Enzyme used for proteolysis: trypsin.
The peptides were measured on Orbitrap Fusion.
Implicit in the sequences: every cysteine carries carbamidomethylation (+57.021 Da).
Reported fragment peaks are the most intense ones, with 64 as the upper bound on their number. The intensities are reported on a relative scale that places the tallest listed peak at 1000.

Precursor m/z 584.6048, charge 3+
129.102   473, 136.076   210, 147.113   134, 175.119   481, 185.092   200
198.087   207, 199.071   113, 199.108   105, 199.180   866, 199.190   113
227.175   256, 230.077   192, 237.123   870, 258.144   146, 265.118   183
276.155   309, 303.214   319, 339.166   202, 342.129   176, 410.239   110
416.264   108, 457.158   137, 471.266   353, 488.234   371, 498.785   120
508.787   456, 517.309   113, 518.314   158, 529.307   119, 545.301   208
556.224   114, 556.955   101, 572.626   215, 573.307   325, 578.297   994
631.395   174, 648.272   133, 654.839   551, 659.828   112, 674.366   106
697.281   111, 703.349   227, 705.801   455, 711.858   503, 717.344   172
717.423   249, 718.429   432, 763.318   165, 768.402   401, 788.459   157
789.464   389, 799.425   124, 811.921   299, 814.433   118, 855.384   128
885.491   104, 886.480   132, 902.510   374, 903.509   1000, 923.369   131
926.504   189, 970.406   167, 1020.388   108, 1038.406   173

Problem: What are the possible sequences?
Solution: LLDPEDVDTHEPDEK (99%)

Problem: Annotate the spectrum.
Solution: {"a_2": 199.18, "y_1-H2O": 129.10, "y_12++": 705.80, "y_4": 488.23, "y_2": 276.16, "b_2": 227.18, "y_8": 970.41, "y_13++": 763.32, "y_2-H2O": 258.14, "y_1": 147.11, "y_11-H2O++": 648.27, "y_7": 855.38}